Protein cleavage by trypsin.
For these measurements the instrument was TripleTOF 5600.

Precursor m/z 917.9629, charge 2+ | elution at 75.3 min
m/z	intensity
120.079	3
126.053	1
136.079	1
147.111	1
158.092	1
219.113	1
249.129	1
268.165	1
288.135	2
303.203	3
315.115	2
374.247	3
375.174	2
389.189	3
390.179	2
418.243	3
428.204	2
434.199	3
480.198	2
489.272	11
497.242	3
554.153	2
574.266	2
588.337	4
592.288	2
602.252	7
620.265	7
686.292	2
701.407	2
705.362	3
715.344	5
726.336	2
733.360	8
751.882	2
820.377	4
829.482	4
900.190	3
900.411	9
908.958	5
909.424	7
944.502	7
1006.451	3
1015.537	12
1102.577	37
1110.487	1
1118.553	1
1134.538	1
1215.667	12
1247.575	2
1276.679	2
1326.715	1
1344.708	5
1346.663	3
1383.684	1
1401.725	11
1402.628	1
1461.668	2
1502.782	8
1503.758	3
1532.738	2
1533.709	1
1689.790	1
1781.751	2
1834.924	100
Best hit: GGAFTGEISADQLVDAGVK
Confidence: near certain
Modifications: none; Precursor error: +0.2 ppm; Matched intensity: 81%; Bonds covered: 14 of 18; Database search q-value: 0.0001; Precursor neutral mass: 1833.911 Da
Identified fragments: p at 1834.924 | y11 at 1102.577 | y12 at 1215.667 | y10 at 1015.537 | y14 at 1401.725 | y5 at 489.272 | y15 at 1502.782 | b8 at 733.360 | y9 at 944.502 | b7 at 620.265 | b7-H2O at 602.252 | b8-H2O at 715.344 | p-H2O²⁺ at 908.958 | y13 at 1344.708 | b9 at 820.377 | y8 at 829.482 | y6 at 588.337 | b5 at 434.199 | y4 at 374.247 | a8 at 705.362 | imm. F at 120.079 | y3 at 303.203 | b14 at 1346.663 | b11 at 1006.451 | y7 at 701.407 | b16 at 1532.738 | y15²⁺ at 751.882 | b13 at 1247.575 | b15 at 1461.668 | y1 at 147.111 | a3 at 158.092 | int AF at 219.113 | y13-H2O at 1326.715